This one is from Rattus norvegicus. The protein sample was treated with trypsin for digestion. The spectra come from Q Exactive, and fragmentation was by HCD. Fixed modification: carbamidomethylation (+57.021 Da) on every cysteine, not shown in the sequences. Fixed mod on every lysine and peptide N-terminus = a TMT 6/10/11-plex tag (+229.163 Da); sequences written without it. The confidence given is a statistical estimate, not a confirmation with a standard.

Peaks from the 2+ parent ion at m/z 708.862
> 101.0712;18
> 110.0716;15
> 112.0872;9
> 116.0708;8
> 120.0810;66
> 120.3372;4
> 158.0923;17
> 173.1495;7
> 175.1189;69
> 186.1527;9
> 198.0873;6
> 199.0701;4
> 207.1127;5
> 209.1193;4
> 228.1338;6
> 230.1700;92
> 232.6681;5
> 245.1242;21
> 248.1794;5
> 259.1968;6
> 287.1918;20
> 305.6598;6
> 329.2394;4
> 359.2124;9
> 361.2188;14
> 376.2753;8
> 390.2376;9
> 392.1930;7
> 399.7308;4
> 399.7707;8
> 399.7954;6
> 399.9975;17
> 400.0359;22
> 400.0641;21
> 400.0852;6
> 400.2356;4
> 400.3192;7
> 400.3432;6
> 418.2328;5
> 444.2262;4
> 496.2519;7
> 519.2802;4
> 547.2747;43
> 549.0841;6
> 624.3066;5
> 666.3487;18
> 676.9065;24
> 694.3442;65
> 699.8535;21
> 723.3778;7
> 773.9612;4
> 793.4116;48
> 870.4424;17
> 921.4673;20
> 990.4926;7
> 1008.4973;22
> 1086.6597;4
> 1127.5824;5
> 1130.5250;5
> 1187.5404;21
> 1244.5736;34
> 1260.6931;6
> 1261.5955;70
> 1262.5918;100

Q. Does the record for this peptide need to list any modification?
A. The answer is no.

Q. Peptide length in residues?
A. Residues: 10.

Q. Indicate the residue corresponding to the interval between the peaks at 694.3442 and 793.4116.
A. That is a gap of 99.0674, so it matches valine (V) (residue mass 99.0684).

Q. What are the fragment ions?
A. 175.1189 (y1 +R) | 496.2519 (y4 +SFS) | 624.3066 (y5 +Q) | 723.3778 (y6 +V) | 870.4424 (y7 +F) | 1130.5250 (y9 +ME) | 287.1918 (b1 +G) | 418.2328 (b2 +M) | 547.2747 (b3 +E) | 694.3442 (b4 +F) | 793.4116 (b5 +V) | 921.4673 (b6 +Q) | 1008.4973 (b7 +S) | 158.0923 (y1-17) | 245.1242 (y2-17) | 392.1930 (y3-17) | 990.4926 (b7-18) | 259.1968 (a1) | 390.2376 (a2) | 519.2802 (a3) | 666.3487 (a4) | 699.8535 (prec-18^2+) | 228.1338 (internal VQ) | 101.0712 (immonium Q) | 112.0872 (immonium R-17) | 120.0810 (immonium F) | 230.1700 (intact tag)

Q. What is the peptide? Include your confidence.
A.
1. GMEFVQSFSR (confidence 0.99)

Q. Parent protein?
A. Ring finger protein 213 (Rnf213, A0A8I6AKP6), residues 4247 to 4256 (shared; other genes: 1).